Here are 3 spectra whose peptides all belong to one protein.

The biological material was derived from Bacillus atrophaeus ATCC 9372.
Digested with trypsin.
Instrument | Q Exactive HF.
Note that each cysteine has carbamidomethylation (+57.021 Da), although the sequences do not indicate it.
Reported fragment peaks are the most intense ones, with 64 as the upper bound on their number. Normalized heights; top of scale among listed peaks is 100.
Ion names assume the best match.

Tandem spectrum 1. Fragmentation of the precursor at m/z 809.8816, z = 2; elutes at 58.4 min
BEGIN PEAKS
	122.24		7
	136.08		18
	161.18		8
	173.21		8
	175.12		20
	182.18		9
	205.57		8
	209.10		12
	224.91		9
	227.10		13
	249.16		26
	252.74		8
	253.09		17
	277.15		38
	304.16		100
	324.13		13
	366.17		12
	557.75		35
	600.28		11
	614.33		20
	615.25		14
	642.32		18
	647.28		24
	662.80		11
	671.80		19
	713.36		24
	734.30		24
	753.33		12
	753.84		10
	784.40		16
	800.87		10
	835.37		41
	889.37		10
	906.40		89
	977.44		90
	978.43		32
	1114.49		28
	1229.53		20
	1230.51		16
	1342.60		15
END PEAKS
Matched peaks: 175.12: y1 +R; 304.16: y2 +E; 647.28: y5 +PMD; 734.30: y6 +S; 835.37: y7 +T; 906.40: y8 +A; 977.44: y9 +A; 1114.49: y10 +H; 557.75: y10++; 1229.53: y11 +D; 615.25: y11++; 1342.60: y12 +L; 671.80: y12++; 753.33: y13++ +Y; 277.15: b2 +IY; 642.32: b5 +LDH; 713.36: b6 +A; 784.40: b7 +A; 889.37: y8-NH3; 662.80: y12-H2O++; 249.16: a2; 614.33: a5; 800.87: parent-H2O++; 209.10: internal-HA; 253.09: internal-DH; 324.13: internal-DHA; 366.17: internal-LDH; 136.08: imm. Y
Best hit: IYLDHAATSPMDER [99%]

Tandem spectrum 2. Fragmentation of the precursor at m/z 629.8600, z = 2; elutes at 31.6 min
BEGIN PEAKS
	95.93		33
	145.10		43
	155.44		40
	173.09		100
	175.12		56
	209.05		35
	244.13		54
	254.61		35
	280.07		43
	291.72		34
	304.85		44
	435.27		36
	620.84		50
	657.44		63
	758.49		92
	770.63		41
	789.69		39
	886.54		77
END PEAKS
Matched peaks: 175.12: y1 +R; 657.44: y6; 758.49: y7 +T; 886.54: y8 +Q; 173.09: b2 +TA; 244.13: b3 +A; 145.10: a2
Best hit: TAAEQTAAIVKR [99%]

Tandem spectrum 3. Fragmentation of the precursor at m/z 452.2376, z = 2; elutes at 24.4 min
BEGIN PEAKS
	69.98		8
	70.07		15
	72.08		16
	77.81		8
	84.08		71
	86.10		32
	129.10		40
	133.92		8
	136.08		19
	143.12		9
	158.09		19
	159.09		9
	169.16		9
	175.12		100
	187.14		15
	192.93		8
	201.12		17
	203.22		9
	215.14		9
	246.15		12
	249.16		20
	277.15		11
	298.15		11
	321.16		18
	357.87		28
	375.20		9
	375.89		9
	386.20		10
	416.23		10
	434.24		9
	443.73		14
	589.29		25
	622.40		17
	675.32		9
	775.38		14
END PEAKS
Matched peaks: 175.12: y1 +R; 246.15: y2 +A; 375.20: y3 +E; 589.29: y5 +VD; 775.38: y6 +W; 158.09: y1-NH3; 298.15: b2-NH3; 321.16: b5-NH3++; 443.73: parent-NH3++; 72.08: imm. V; 84.08: imm. K-NH3; 159.09: imm. W
Best hit: KWVDEAR [99%]

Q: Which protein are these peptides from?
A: cysteine desulfurase (BATR1942_11480, A0ABN3ZG14).

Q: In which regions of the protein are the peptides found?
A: IYLDHAATSPMDER (4-17), KWVDEAR (45-51), TAAEQTAAIVKR (366-377).

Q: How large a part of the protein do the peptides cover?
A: The peptides cover 33 of the 379 residues, i.e. 9%.